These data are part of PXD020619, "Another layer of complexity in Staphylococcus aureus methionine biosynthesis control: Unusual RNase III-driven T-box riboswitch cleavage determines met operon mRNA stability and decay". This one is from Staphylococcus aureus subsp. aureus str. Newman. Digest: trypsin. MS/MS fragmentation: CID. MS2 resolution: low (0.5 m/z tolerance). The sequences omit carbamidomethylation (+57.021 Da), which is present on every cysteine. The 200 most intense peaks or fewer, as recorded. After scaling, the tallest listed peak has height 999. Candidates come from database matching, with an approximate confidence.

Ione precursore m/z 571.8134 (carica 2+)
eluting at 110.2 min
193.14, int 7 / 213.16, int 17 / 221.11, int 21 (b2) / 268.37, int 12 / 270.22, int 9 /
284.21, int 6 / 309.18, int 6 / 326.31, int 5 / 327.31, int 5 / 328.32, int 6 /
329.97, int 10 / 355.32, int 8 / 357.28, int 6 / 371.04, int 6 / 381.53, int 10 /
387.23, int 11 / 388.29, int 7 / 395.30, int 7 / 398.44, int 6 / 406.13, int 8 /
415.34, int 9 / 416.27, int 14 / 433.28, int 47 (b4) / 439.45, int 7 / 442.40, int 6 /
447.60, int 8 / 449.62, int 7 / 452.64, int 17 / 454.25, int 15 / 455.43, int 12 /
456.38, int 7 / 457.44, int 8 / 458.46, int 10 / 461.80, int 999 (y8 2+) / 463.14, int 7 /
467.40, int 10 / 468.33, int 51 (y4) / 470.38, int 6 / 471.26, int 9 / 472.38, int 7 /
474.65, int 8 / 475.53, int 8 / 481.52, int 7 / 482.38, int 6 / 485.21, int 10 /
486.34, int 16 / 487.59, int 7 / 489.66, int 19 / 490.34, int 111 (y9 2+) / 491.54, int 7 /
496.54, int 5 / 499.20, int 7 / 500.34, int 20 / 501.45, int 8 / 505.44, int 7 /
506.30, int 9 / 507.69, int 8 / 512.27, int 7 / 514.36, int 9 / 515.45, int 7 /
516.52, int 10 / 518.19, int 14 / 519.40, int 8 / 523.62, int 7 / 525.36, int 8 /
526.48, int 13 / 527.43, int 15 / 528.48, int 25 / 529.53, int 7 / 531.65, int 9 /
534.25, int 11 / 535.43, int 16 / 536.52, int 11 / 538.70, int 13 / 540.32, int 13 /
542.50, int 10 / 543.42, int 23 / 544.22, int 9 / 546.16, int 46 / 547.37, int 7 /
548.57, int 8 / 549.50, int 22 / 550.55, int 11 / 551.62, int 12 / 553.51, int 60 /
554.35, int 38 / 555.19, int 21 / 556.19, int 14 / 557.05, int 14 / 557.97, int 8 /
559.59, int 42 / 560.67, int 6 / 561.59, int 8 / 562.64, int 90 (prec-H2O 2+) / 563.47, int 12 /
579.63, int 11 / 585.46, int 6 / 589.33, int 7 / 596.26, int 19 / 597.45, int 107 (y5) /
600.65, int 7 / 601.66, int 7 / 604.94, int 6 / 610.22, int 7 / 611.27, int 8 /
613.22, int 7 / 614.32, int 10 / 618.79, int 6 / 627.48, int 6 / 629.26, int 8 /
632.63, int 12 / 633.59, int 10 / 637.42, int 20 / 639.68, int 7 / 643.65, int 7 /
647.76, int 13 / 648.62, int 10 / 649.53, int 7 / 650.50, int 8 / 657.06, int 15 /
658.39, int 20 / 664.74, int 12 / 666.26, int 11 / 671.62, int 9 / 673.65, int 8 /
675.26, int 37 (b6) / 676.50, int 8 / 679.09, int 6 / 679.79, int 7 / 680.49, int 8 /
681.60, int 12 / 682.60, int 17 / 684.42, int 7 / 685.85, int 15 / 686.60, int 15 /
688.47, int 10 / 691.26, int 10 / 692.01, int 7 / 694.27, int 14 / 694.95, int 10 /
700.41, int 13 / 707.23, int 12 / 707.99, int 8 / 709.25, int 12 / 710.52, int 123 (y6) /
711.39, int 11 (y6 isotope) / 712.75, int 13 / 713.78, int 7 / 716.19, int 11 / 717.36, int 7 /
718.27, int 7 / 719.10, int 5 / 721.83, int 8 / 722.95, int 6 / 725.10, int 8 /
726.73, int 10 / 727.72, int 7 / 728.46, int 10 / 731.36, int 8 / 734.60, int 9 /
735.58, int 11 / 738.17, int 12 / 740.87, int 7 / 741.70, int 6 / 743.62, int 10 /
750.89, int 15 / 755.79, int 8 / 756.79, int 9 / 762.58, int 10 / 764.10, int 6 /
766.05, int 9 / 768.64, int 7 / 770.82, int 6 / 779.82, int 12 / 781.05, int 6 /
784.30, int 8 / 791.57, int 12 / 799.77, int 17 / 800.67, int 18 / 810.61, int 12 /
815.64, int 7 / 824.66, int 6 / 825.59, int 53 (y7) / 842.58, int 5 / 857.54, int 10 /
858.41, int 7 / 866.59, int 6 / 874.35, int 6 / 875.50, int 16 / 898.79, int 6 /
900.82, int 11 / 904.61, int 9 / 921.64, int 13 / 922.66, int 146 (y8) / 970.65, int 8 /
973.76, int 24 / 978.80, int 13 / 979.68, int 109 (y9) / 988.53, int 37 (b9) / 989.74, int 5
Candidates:
1. YGPDLESLLK[+8.0142] (low)
2. YGPDIESLLK[+8.0142] (low)
Mass alone cannot separate the I and L versions.
Observed mass: 1141.612 Da